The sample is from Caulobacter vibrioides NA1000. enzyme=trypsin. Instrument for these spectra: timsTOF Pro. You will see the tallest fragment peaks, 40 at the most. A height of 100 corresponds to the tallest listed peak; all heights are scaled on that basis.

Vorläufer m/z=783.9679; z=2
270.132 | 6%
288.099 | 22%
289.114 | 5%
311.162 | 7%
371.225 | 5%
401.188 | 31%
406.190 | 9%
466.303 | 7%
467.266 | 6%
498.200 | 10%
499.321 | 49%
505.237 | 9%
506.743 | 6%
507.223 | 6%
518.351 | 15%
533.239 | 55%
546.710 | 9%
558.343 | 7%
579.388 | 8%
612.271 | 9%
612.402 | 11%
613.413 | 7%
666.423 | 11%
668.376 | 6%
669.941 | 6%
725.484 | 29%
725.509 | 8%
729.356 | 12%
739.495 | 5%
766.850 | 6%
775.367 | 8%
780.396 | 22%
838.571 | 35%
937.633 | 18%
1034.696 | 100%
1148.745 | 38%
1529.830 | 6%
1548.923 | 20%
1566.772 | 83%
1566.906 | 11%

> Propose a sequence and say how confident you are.
MSSINPVILLPAALK (99%)

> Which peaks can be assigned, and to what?
- b3-H2O, 288.099
- b4-H2O, 401.188
- y5, 499.321
- a5, 505.237
- b5, 533.239
- b6-H2O, 612.271
- y6, 612.402
- y13-NH3++, 666.423
- y7, 725.484
- b7, 729.356
- y8, 838.571
- y9, 937.633
- y10, 1034.696
- y11, 1148.745

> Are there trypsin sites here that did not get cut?
None.

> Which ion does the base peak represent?
That's y10 at m/z 1034.696, in other words the last 10 residues (PVILLPAALK), charge 1+.

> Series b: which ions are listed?
b5 and b7.

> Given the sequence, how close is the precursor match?
Since the calculated m/z is 783.9680, the error works out to -0.2 ppm.